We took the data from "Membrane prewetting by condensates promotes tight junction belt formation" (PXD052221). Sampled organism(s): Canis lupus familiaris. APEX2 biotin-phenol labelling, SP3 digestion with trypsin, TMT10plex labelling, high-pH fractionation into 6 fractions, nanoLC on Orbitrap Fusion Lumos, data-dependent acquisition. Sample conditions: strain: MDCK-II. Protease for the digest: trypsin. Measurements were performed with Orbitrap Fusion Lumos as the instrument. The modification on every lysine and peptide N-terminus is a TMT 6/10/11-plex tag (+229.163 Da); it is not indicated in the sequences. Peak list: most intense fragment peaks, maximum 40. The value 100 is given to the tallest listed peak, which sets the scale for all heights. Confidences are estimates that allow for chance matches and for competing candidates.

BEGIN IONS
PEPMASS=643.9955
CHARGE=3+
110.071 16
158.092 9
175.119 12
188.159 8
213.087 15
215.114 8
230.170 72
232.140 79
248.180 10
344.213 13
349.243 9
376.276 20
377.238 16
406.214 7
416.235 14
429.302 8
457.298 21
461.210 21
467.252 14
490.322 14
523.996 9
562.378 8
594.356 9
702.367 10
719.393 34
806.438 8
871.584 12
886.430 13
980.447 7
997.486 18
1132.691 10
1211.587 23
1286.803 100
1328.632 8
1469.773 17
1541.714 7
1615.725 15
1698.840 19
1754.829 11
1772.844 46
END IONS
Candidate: FLNDYDKDNDGR
Probability: 0.99
Also possible: -
Molecular formula: C78[13C]8H130N20[15N]2O28; Error: +0.7 ppm; Backbone bonds with an ion: 7 of 11; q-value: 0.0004; Order not fixed by the main ion series: N3-D4, Y5-D6, K7-D8, N9-D10
Matched peaks: y1 (175.119), y2 (232.140), y4 (461.210), y6 2+ (467.252), y8 (1211.587), b1 (377.238), b2 (490.322), b4 (719.393), b6 (997.486), b8 (1469.773), b10 (1698.840), y1-NH3 (158.092), y2-NH3 (215.114), b4-NH3 (702.367), a1 (349.243), tag ion (230.170)